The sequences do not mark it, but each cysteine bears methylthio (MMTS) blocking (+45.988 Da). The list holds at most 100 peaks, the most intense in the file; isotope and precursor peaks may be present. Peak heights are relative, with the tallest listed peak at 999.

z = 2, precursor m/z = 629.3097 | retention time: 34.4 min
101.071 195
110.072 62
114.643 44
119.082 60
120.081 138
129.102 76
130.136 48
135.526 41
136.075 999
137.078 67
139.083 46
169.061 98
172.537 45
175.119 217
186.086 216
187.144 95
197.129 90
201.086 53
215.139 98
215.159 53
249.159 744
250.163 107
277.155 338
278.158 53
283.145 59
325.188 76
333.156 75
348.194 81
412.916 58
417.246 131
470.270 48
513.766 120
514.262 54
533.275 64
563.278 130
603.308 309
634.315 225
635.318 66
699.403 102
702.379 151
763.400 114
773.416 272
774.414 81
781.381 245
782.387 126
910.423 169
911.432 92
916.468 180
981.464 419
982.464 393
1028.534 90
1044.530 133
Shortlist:
  YLAEFATGTER: 99%
Modified residues: none | Molecular formula: C56H84N14O19 | Backbone bonds with an ion: 6 of 10 | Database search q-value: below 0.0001 | Observed mass: 1256.605 Da
Assigned peaks:
120.081 F immonium
136.075 Y immonium
137.078 Y immonium 13C
175.119 y(1)
201.086 internal AE
249.159 a(2)
250.163 a(2) 13C
277.155 b(2)
278.158 b(2) 13C
348.194 b(3)
563.278 y(5)
634.315 y(6)
635.318 y(6) 13C
781.381 y(7)
782.387 y(7) 13C
910.423 y(8)
911.432 y(8) 13C
981.464 y(9)
982.464 y(9) 13C

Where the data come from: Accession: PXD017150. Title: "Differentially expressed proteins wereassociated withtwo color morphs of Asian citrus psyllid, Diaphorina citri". The origin of the sample is Diaphorina citri. Protease for the digest: trypsin. Acquired on Q Exactive.